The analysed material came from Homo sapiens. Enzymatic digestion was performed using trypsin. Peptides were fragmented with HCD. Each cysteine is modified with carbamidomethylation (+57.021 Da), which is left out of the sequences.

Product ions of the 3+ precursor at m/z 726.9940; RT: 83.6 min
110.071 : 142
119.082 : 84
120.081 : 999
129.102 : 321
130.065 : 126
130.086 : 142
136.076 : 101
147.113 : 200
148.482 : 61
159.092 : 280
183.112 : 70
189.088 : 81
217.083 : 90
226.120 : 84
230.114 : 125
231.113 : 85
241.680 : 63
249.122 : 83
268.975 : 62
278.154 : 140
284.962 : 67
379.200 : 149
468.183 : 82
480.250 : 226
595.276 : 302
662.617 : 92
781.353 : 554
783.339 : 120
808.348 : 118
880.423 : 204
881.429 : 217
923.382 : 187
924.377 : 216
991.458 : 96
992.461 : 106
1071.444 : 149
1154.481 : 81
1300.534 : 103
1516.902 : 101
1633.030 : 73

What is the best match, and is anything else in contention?
KDYGSQEDFTQVWN(+0.98)TTMK, probability 99%

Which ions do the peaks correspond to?
120.081 -> immonium F; 781.353 -> y6; 129.102 -> y1-H2O; 595.276 -> y5; 159.092 -> immonium W; 480.250 -> y4; 881.429 -> y7 isotope; 924.377 -> b8 isotope; 880.423 -> y7; 147.113 -> y1; 923.382 -> b8; 379.200 -> y3; 130.086 -> y1-NH3; 278.154 -> y2; 230.114 -> internal TQ; 808.348 -> b7; 992.461 -> y8-NH3 isotope; 136.076 -> immonium Y; 991.458 -> y8-NH3; 217.083 -> internal N(+0.98)T; 231.113 -> internal FT-H2O; 226.120 -> b2-H2O; 249.122 -> internal FT; 189.088 -> internal N(+0.98)T-CO